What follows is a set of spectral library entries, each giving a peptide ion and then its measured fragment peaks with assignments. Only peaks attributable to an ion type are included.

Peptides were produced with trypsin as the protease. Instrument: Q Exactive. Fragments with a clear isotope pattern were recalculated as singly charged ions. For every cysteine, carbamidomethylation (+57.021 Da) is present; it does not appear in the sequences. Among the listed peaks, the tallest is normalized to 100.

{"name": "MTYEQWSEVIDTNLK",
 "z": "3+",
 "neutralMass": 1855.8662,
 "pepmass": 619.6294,
 "peak_list": [[101.071,11,"Imm-Q"],[102.055,30,"Imm-E"],[104.053,18,"Imm-M"],[129.102,29,"y1-H2O"],[130.086,19,"y1-NH3"],[136.075,97,"Imm-Y"],[147.113,36,"y1"],[159.091,100,"Imm-W"],[189.087,11,"internal SE-CO"],[199.071,23,"internal SE-H2O"],[201.124,14,"internal EV-CO"],[205.100,25,"a2"],[216.099,16,"internal TN"],[217.081,25,"internal SE"],[229.118,13,"internal EV"],[233.095,16,"b2"],[237.123,12,"internal TY-CO"],[260.196,17,"y2"],[265.118,17,"internal TY"],[293.112,20,"internal YE"],[331.124,12,"internal DTN"],[374.240,11,"y3"],[378.146,17,"b3-H2O"],[421.171,22,"internal YEQ"],[475.286,45,"y4"],[590.313,89,"y5"],[703.400,80,"y6"],[802.462,35,"y7"],[931.505,16,"y8"]]}
ID confidence: near certain, 99%

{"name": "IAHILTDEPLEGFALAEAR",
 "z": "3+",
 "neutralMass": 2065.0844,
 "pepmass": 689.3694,
 "peak_list": [[102.055,15,"Imm-E"],[110.071,28,"Imm-H"],[120.081,72,"Imm-F"],[157.133,6,"a2"],[158.092,7,"y1-NH3"],[175.118,25,"y1"],[183.149,40,"internal PL-CO"],[185.128,7,"b2"],[211.144,30,"internal PL"],[217.082,6,"internal TD"],[227.102,15,"internal EP"],[229.131,6,"y2-NH3"],[243.132,6,"internal LE"],[246.156,46,"y2"],[276.134,6,"internal GFA"],[322.186,45,"b3"],[340.187,17,"internal EPL"],[342.127,7,"internal DEP"],[375.196,16,"y3"],[407.274,6,"a4"],[435.271,25,"b4"],[446.235,38,"y4"],[548.353,17,"b5"],[559.319,48,"y5"],[630.356,60,"y6"],[649.397,6,"b6"],[764.432,17,"b7"],[777.423,23,"y7"],[834.444,100,"y8"],[893.468,83,"b8"],[945.469,6,"y9-H2O"],[963.486,55,"y9"],[990.522,27,"b9"],[1076.563,9,"y10"]]}
ID confidence: near certain, 99%

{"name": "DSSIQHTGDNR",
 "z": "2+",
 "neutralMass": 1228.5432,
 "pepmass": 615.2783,
 "peak_list": [[101.071,8,"Imm-Q"],[110.071,33,"Imm-H"],[175.119,13,"y1"],[185.056,10,"b2-H2O"],[272.087,46,"b3-H2O"],[272.135,15,"y2-NH3"],[289.161,100,"y2"],[290.098,17,"b3"],[341.156,7,"y6-H2O(2+)"],[350.161,6,"y6(2+)"],[405.680,12,"y7-NH3(2+)"],[461.209,16,"y4"],[562.255,39,"y5"],[606.767,9,"precursor-NH3(2+)"],[699.314,54,"y6"],[810.342,11,"y7-NH3"],[827.371,26,"y7"],[1229.543,18,"precursor"]]}
ID confidence: near certain, 99%